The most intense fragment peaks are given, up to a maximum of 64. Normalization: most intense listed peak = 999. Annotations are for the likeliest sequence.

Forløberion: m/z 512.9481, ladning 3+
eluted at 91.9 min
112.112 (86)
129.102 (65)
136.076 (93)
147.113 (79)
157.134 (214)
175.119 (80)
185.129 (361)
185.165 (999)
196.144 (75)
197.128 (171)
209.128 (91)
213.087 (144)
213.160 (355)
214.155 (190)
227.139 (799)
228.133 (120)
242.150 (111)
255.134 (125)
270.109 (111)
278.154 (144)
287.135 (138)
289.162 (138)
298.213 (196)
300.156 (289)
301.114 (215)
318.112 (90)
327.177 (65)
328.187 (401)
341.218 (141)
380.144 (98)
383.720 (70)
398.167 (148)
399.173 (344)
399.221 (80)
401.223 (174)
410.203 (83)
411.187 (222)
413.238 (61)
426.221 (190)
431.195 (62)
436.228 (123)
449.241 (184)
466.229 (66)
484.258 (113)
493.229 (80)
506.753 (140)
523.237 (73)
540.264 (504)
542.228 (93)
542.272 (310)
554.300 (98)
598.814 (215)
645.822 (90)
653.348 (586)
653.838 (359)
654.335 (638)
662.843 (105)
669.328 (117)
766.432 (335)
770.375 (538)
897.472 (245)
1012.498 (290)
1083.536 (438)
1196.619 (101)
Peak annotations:
internal LA-CO: 157.13
y1+: 175.12
internal LA: 185.13
a2+: 185.17
b2+: 213.16
internal QL-CO: 214.16
internal VQ: 228.13
internal QL: 242.15
y2+: 289.16
internal LAD: 300.16
internal ADM: 318.11
y5++: 327.18
b3+: 341.22
y6++: 383.72
y3+: 426.22
internal LADM: 431.20
y7++: 449.24
y8++: 506.75
y4-NH3+: 523.24
y4+: 540.26
y9++: 542.27
y10++: 598.81
y5+: 653.35
y11-H2O++: 653.84
y11-NH3++: 654.34
y11++: 662.84
y6+: 766.43
y7+: 897.47
y8+: 1012.50
y9+: 1083.54
y10+: 1196.62
Proposed peptide: LVQLADMLLNHNR (0.99)
Mods: none
Elemental formula: C66H113N21O19S
Theoretical neutral mass: 1535.8242 Da
Mass error: -1.1 ppm
Bond coverage: 11 of 12
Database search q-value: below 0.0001
From protein: Myb-binding protein 1A (Mybbp1a, Q7TPV4)
Protein positions: 543-555

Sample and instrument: The sample was taken from Mus musculus. Experimental condition: strain: Min6; material: pancreatic beta cell line cells; treatment: anti-Flag pull-down; extract: Flag immunoprecipitation eluate. Proteins were proteolysed with trypsin. Run on Orbitrap Fusion Lumos, fragmented with HCD.